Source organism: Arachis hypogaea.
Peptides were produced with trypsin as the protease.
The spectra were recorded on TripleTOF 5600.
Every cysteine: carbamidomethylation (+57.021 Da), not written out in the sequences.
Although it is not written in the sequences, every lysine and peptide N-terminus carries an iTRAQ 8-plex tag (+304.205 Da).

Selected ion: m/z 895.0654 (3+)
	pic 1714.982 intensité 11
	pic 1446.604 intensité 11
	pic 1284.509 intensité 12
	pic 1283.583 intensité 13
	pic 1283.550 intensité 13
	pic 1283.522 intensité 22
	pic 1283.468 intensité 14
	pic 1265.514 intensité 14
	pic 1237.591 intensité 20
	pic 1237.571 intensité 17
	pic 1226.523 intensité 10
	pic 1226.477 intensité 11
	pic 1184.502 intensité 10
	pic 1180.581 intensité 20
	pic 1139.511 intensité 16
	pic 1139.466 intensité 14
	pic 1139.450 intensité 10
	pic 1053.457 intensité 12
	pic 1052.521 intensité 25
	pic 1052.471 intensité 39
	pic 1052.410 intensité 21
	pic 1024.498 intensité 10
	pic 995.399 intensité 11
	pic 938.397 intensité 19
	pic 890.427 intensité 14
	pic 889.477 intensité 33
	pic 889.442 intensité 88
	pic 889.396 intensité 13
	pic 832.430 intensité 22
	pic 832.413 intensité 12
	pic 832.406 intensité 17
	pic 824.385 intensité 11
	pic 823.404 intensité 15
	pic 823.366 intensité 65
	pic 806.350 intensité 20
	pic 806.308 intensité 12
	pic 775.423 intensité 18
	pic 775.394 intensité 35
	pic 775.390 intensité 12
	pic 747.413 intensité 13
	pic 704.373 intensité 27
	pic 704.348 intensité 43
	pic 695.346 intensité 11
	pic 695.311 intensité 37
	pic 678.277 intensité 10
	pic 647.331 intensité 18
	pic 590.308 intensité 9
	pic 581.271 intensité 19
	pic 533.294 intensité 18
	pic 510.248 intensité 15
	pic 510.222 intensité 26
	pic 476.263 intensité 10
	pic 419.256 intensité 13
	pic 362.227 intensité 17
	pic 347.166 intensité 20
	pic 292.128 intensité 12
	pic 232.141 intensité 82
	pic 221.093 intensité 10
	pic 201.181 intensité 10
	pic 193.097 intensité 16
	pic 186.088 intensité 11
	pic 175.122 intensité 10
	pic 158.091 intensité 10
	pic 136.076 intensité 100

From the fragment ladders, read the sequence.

The precursor at m/z 895.0654 with charge 3+ has a neutral mass of 2682.174 Da.

y series from the C-terminal end, starting value H2O + H+ (19.018):
y1 175.122: +156.104 = R
y2 232.141: +57.019 = G
y3 347.166: +115.025 = D
y4 510.222: +163.056 = Y
y5 581.271: +71.049 = A
y6 695.311: +114.040 = N
y7 823.366: +128.055 = Q
y8 938.397: +115.031 = a mass that would fit D
y9 995.399: +57.002 = G
y11 1139.466: +144.067 = tentatively G + S, order unknown
y13 1283.522: +144.056 = tentatively G + S, order unknown
y14 1446.604: +163.082 = Y
The last y ion falls 1236.58 short of MH+, which corresponds to residues left unassigned

b ladder as read from the N-terminus, with a proton (1.007) as the base:
b(n) 419.256: +418.249 = a mass that would fit N, or G + G, after taking off the terminal +304.21
b(n) 533.294: +114.038 = a mass that would fit N, or G + G
b(n) 647.331: +114.037 = a mass that would fit N, or G + G
b(n) 775.394: +128.063 = tentatively Q, or A + G, order unknown
b(n) 832.413: +57.019 = G
b(n) 889.442: +57.029 = G
b(n) 1052.521: +163.079 = Y
b(n) 1180.581: +128.060 = Q
b(n) 1237.591: +57.010 = G

These singly charged ions give only part of the sequence: (418.249 Da)(114.038 Da)(114.037 Da)(128.063 Da)GGYQGY(144.056 Da)(144.067 Da)G(115.031 Da)QNAYDGR.

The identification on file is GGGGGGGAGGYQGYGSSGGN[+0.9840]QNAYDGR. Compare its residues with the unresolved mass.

Gap 418.249 -> [+304.2054]-GG (418.248)
Gap 114.038 -> GG (114.043)
Gap 114.037 -> GG (114.043)
Gap 128.063 -> GA (128.059)
Gap 144.056 -> GS (144.053)
Gap 144.067 -> SG (144.053)
Gap 115.031 -> N[+0.9840] (115.027)
Calculated mass 2682.160 Da; observed 2682.174 Da.

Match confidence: almost certain
Ions assigned: 175.122: y(1)+, 232.141: y(2)+, 347.166: y(3)+, 510.222: y(4)+, 581.271: y(5)+, 695.311: y(6)+, 823.366: y(7)+, 938.397: y(8)+, 995.399: y(9)+, 1139.466: y(11)+, 1226.523: y(12)+, 1283.522: y(13)+, 1446.604: y(14)+, 419.256: b(2)+, 533.294: b(4)+, 647.331: b(6)+, 704.373: b(7)+, 775.394: b(8)+, 832.413: b(9)+, 889.442: b(10)+, 1052.521: b(11)+, 1180.581: b(12)+, 1237.591: b(13)+, 158.091: y(1)-NH3+, 678.277: y(6)-NH3+, 806.350: y(7)-NH3+, 1265.514: y(13)-H2O+, 889.396: prec-NH3+++, 186.088: internal QG, 193.097: internal GY-CO, 221.093: internal GY, 292.128: internal YQ, 136.076: imm(Y)